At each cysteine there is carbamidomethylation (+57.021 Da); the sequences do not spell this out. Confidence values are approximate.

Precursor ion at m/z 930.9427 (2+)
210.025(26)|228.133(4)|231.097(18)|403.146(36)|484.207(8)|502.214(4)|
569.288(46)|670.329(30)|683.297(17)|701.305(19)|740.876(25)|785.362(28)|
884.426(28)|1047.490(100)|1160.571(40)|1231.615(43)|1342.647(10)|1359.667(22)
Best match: TEGDVQAIYVDTPGMHK
Assignment confidence: 0.99
Formula: C80H125N21O28S | Mass error: -0.8 ppm | Share of listed intensity explained: 90% | Backbone bonds with an ion: 10 of 16 | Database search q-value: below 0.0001 | Neutral mass: 1859.871 Da | Residues whose order the peaks leave open: T1-E2, G3-D4, P13-K17
Annotation: 1047.490 y(9) | 569.288 y(5) | 1231.615 y(11) | 1160.571 y(10) | 403.146 b(4) | 670.329 y(6) | 884.426 y(8) | 785.362 y(7) | 1359.667 y(12) | 701.305 b(7) | 231.097 b(2) | 683.297 b(7)-18 | 1342.647 y(12)-17 | 484.207 b(5)-18 | 228.133 int VQ | 502.214 b(5)

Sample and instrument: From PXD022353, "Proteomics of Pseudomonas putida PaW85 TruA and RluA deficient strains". Taxon: Pseudomonas putida KT2440. Conditions of this sample: strain: PaW85 (KT2440 isogenic); material: whole cells; genotype: wild type; medium: M9 glucose + casamino acids; time: mid-log phase. For digestion, trypsin was used. Note that the instrument was LTQ Orbitrap XL.